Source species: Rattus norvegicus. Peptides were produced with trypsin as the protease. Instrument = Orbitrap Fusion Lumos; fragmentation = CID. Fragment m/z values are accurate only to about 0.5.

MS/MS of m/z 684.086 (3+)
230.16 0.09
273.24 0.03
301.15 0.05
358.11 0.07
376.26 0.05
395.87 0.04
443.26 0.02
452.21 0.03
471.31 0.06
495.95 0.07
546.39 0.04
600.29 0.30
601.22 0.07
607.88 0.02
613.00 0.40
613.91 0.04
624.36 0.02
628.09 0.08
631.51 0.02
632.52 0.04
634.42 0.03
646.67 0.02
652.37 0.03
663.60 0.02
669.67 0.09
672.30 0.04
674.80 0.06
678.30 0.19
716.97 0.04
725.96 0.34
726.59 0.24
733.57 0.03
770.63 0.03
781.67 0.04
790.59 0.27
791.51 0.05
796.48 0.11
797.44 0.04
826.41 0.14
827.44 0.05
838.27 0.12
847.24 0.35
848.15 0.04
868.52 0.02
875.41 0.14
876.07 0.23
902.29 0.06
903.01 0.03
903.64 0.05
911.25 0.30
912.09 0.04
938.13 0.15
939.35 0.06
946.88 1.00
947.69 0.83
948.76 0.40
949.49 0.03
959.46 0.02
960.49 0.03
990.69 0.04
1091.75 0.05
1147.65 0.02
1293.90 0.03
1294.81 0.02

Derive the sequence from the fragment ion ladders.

Charge 3+ and m/z 684.086 put the neutral mass of the precursor at 2049.236 Da.

From a start of water plus a proton (19.018), the y ions read from the C-terminal end:
y1 376.26: +357.24 = K(+229.16)
y2 733.57: +357.31 = K(+229.16)
y3 790.59: +57.02 = G
y4 903.64: +113.05 = L/I
y5 990.69: +87.05 = S
y6 1091.75: +101.06 = T
Subtract the last y ion from the whole peptide (MH+): 958.49 = a gap of unknown composition

We read the b series from the N-terminus, starting from a proton (1.007):
b2 471.31: +470.30 = a gap that may be L/I + Q, after taking off the terminal +229.16 (this step gives no order)
b3 600.29: +128.98 = E
b5 796.48: +196.19 = a gap that may be P + V (this step gives no order)
b6 959.46: +162.98 = Y
b8 1147.65: +188.19 = a gap that may be G + M, or S + T (this step gives no order)

Result: [gap 470.30]E[gap 196.19]YTSLGK(tmt)K(tmt), incomplete where a mass is shown. I and L are not distinguished.

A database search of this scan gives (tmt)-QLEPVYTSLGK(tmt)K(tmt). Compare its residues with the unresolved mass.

Gap 470.30 -> (tmt)-QL (470.306)
Gap 196.19 -> PV (196.121)
Calculated mass 2049.244 Da; observed 2049.236 Da.

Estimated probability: 99%
Identified fragments:
376.26	y1
395.87	y3²⁺
471.31	b2
495.95	y5²⁺
546.39	y6²⁺
600.29	b3
601.22	b3 isotope
628.09	y7²⁺
678.30	p-H2O³⁺
716.97	y9-H2O²⁺
725.96	y9²⁺
733.57	y2
790.59	y3
791.51	y3 isotope
796.48	b5
797.44	b5 isotope
838.27	b11²⁺ or y11-H2O²⁺
847.24	y11²⁺
903.64	y4
959.46	b6
990.69	y5
1091.75	y6
1147.65	b8